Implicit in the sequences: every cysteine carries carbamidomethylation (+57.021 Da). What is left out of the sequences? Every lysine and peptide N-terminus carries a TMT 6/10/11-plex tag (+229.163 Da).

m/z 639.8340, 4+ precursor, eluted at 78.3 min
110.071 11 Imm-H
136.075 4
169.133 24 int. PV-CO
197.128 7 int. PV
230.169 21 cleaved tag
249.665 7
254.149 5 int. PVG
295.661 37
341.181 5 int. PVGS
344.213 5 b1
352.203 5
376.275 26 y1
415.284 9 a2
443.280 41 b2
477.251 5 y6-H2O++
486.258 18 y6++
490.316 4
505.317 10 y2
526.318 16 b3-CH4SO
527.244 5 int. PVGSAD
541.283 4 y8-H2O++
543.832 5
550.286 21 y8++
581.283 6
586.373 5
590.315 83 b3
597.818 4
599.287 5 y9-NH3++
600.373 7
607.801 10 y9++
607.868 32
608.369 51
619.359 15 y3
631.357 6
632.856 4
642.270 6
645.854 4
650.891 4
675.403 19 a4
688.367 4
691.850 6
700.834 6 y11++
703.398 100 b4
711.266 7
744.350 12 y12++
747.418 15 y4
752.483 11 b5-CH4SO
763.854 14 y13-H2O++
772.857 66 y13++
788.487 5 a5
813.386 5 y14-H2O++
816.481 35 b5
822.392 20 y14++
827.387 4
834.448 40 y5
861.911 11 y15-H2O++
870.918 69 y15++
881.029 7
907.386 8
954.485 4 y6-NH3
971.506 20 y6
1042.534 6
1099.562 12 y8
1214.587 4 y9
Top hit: NVM[Oxidation]LLPVGSADDGAHSQNEK, 0.99
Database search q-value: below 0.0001 | From protein: Cytosolic non-specific dipeptidase (CNDP2, A0ABI7X4T6) | Species: Felis catus | Order taken from the database: A10-D11, G13-A14

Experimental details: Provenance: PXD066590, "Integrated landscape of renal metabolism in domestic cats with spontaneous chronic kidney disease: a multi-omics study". Organism(s): Felis catus. The enzyme used for digestion was trypsin. Acquisition instrument: Orbitrap Fusion Lumos.